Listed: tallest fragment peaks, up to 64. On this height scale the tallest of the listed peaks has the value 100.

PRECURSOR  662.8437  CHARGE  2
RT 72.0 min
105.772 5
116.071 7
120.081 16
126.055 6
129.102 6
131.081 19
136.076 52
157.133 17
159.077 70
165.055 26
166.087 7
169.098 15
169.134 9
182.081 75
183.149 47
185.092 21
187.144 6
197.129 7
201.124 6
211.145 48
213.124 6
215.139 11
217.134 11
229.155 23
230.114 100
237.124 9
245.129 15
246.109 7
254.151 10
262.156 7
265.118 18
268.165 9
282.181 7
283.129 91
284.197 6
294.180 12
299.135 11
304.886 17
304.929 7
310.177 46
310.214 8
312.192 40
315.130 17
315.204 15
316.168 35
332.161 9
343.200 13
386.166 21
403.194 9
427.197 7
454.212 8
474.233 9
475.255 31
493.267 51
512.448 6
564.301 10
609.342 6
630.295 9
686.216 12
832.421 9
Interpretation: SAAISSPFAPLTY
Confidence: 0.99
Elemental formula: C62H93N13O19 | Explained intensity: 71% | Organism: Hermetia illucens | Order not shown by the fragments: S1-A2, S5-F8, P10-L11
Interpreted peaks:
105.772 5 = none
116.071 7 = none
120.081 16 = F immonium
126.055 6 = none
129.102 6 = none
131.081 19 = a2
136.076 52 = Y immonium
157.133 17 = none
159.077 70 = b2
165.055 26 = none
166.087 7 = none
169.098 15 = internal-AP
169.134 9 = none
182.081 75 = y1
183.149 47 = internal-PL-CO
185.092 21 = internal-SP
187.144 6 = internal-LT-CO
197.129 7 = internal-LT-H2O
201.124 6 = internal-IS
211.145 48 = internal-PL
213.124 6 = none
215.139 11 = internal-LT
217.134 11 = internal-PF-CO
229.155 23 = none
230.114 100 = b3
237.124 9 = none
245.129 15 = internal-PF
246.109 7 = none
254.151 10 = none
262.156 7 = none
265.118 18 = y2-H2O
268.165 9 = none
282.181 7 = internal-APL
283.129 91 = y2
284.197 6 = none
294.180 12 = internal-PLT-H2O
299.135 11 = none
304.886 17 = none
304.929 7 = none
310.177 46 = none
310.214 8 = none
312.192 40 = internal-PLT
315.130 17 = none
315.204 15 = a4
316.168 35 = internal-PFA
332.161 9 = internal-SPF
343.200 13 = b4
386.166 21 = none
403.194 9 = none
427.197 7 = none
454.212 8 = none
474.233 9 = none
475.255 31 = y4-H2O
493.267 51 = y4
512.448 6 = none
564.301 10 = y5
609.342 6 = none
630.295 9 = none
686.216 12 = none
832.421 9 = b9

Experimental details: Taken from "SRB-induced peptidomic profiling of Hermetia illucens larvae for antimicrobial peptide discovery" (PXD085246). The sample was sourced from Hermetia illucens. The study looks for antimicrobial peptides that black soldier fly larvae make when challenged with the sulfate-reducing bacterium Desulfovibrio vulgaris. Fifth-instar larvae injected with D. vulgaris were compared with untreated control larvae by peptidomics, and upregulated peptides were screened as antimicrobial candidates. Experimental condition: material: whole larvae; time: fifth-instar larvae, 24 h after challenge; treatment: untreated control; extract: 8 M urea lysate, ultrafiltration filtrate (peptides). No protease step here; the peptides were measured undigested. Instrument: Q Exactive HF-X, HCD.